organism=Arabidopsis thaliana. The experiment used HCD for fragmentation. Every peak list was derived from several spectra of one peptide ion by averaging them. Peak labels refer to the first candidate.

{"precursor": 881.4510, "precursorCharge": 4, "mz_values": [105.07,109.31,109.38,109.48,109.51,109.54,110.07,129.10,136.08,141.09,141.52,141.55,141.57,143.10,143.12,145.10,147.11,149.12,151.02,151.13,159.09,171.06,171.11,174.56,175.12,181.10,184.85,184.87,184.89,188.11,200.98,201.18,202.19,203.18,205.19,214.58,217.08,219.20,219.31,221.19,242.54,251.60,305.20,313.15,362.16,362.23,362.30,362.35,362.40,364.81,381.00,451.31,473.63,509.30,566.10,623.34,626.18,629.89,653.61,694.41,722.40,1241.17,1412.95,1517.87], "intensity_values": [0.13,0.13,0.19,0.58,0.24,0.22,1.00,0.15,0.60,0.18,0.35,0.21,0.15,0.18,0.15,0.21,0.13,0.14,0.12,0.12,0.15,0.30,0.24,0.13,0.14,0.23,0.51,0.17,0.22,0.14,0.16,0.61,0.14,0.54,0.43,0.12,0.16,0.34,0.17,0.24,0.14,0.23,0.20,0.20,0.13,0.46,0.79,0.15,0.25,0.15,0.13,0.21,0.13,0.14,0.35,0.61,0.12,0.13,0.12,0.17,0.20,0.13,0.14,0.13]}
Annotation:
mz,ion
110.07,immonium H
623.34,b3
136.08,immonium Y
362.23,b1
451.31,y1
313.15,PTN internal
722.40,b4
694.41,a4
509.30,b2
1517.87,b12
Ranking:
* [iTRAQ8plex]-GFNVVVDPTNLGDGVHYFEVYGIDC[Carbamidomethyl]K[iTRAQ8plex]: 60%